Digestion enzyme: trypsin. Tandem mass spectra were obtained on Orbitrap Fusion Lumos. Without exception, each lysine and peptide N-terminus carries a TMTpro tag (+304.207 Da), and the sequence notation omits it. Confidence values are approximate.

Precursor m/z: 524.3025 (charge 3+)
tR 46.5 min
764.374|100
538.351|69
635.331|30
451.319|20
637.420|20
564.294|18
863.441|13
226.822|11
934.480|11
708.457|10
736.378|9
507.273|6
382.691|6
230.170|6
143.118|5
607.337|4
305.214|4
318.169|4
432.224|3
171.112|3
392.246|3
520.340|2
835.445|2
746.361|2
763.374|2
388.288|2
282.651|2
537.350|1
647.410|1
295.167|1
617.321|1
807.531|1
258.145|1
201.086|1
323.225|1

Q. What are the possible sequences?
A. SDGAEVAVSK, 99%

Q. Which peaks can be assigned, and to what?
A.
143.118 → internal VA-CO
171.112 → internal VA
201.086 → internal AE
258.145 → internal AVS
305.214 → intact tag
392.246 → b1
451.319 → y1
507.273 → b2
520.340 → y2-H2O
538.351 → y2
564.294 → b3
607.337 → a4
617.321 → b4-H2O
635.331 → b4
637.420 → y3
708.457 → y4
736.378 → a5
746.361 → b5-H2O
764.374 → b5
807.531 → y5
835.445 → a6
863.441 → b6
934.480 → b7

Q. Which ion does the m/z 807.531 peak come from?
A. The ion at m/z 807.531 is y5, corresponding to the last 5 residues (VAVSK), charge 1+.

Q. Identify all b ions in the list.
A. b1, b2, b3, b4, b5, b6 and b7.

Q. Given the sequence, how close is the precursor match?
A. Calc. m/z 524.3026, error -0.2 ppm.

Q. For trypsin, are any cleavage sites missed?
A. No, none.